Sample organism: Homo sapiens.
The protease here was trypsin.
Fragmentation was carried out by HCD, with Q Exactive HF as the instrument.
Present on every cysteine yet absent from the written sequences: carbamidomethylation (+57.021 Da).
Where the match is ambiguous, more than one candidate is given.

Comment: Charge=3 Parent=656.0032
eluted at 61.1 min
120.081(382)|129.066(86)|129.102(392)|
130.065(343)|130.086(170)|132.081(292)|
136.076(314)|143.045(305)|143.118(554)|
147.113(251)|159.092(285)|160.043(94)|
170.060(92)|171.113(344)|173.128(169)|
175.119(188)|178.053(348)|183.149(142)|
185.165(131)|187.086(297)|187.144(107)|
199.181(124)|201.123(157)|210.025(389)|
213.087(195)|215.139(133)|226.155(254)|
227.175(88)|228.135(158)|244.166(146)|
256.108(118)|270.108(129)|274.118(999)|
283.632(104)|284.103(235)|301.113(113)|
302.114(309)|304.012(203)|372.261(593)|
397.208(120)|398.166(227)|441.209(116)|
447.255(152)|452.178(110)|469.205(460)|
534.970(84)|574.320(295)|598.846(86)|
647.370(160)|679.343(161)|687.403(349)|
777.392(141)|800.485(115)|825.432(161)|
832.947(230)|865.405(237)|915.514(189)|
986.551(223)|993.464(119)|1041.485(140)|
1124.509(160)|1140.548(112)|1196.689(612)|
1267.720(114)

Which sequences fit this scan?
DWPDGQAPIADILSDPKK
Confidence: 0.99

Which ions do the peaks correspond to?
- a2, 274.118
- y11, 1196.689
- y3, 372.261
- int PDGQA, 469.205
- y1-H2O, 129.102
- y6, 687.403
- b2, 302.114
- y5, 574.320
- imm(W), 159.092
- y1, 147.113
- b2-H2O, 284.103
- y16²⁺, 832.947
- int PDGQ, 398.166
- y9, 986.551
- y8, 915.514
- y1-NH3, 130.086
- int PDG, 270.108
- int PIAD, 397.208
- y7, 800.485
- y12, 1267.720
- int DGQ, 301.113
- y11²⁺, 598.846

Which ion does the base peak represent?
m/z 274.118 is assigned as a2, that is, the first 2 residues (DW), charge 1+, minus CO.

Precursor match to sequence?
The calculated value is m/z 656.0021, and the resulting error is +1.7 ppm.